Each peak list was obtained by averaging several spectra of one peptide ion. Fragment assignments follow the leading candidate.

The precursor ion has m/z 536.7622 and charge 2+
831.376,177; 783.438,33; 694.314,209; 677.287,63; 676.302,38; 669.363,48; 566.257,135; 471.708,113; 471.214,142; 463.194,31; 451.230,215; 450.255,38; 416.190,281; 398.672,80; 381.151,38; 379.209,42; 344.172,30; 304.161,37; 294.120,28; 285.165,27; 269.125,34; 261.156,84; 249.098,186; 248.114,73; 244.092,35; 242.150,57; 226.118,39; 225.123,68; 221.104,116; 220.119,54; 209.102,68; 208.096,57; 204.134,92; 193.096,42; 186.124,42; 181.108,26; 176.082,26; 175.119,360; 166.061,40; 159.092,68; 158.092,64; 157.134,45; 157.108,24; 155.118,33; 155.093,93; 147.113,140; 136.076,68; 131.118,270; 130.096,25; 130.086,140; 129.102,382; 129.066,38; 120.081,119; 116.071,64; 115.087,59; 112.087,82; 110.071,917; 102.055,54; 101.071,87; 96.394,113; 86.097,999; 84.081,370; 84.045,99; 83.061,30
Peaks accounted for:
- 175.119: y1+
- 304.161: y2+
- 451.230: y3+
- 566.257: y4+
- 694.314: y5+
- 831.376: y6+
- 416.190: y6++
- 242.150: b2+
- 379.209: b3+
- 157.108: y1-H2O+
- 158.092: y1-NH3+
- 676.302: y5-H2O+
- 677.287: y5-NH3+
- 471.214: y7-H2O++
- 471.708: y7-NH3++
- 225.123: b2-NH3+
- 244.092: int. QD
- 381.151: int. HQD
- 84.045: imm(E-H2O)
- 86.097: imm(L/I)
- 101.071: imm(Q)
- 102.055: imm(E)
- 110.071: imm(H)
- 112.087: imm(R-NH3)
- 120.081: imm(F)
Sequence: IQHQDFER
Probability correct: 0.99
Modified residues: none | Theoretical neutral mass: 1071.5098 Da | Backbone bonds with an ion: 6 of 7 | Protein: Replication restart protein PriC (priC, P23862) | Position in protein: 113-120 | Order taken from the database: I1-Q2

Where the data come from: The sample comes from Escherichia coli. Fragmentation | HCD.